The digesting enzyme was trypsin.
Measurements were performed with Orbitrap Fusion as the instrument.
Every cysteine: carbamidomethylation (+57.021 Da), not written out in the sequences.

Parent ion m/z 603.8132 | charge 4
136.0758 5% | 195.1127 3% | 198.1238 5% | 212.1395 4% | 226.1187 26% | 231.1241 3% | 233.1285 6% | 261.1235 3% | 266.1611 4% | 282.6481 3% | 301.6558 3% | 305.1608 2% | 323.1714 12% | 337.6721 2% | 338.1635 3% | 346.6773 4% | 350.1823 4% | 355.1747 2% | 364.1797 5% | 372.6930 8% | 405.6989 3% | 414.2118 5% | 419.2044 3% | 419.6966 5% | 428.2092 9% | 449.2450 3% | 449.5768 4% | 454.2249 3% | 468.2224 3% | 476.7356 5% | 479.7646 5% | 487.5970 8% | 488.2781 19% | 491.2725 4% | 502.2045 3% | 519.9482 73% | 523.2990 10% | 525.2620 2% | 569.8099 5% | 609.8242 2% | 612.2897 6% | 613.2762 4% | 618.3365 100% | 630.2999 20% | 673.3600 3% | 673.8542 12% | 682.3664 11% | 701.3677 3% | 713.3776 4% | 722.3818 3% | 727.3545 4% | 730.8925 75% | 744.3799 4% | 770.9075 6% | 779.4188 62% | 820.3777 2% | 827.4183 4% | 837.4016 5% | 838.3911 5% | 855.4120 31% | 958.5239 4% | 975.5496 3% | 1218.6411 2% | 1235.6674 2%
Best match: KHNSYPQPPQPYPAQRPPGPR [99%]
Mods: none
Chemical formula: C109H162N34O29
Precursor mass error: -0.4 ppm
Explained intensity: 89%
Bond coverage: 10 of 20
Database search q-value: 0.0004
Precursor neutral mass: 2411.224 Da
Residues whose order the peaks leave open: K1-H2, N3-Y5, P13-R16, P17-R21
Annotated peaks: 136.0758: Imm-Y; 195.1127: internal PP; 198.1238: internal PQ-CO; 226.1187: internal PQ; 233.1285: internal YP-CO; 261.1235: internal YP; 266.1611: b2; 323.1714: internal PQP; 355.1747: b6-H2O++; 364.1797: b6++; 419.2044: b7-H2O++; 419.6966: b7-NH3++; 428.2092: b7++; 468.2224: b8-NH3++; 476.7356: b8++; 479.7646: y9-NH3++; 487.5970: y13+++; 488.2781: y9++; 502.2045: internal HNSY; 519.9482: y14+++; 523.2990: y5; 525.2620: b9++; 569.8099: y10++; 609.8242: y11-NH3++; 612.2897: b5-H2O; 613.2762: b5-NH3; 618.3365: y11++; 630.2999: b5; 673.8542: y12-NH3++; 682.3664: y12++; 713.3776: internal PYPAQR; 722.3818: y13-NH3++; 727.3545: b6; 730.8925: y13++; 770.9075: y14-NH3++; 779.4188: y14++; 827.4183: a7; 837.4016: b7-H2O; 838.3911: b7-NH3; 855.4120: b7; 958.5239: y9-NH3; 975.5496: y9; 1218.6411: y11-NH3; 1235.6674: y11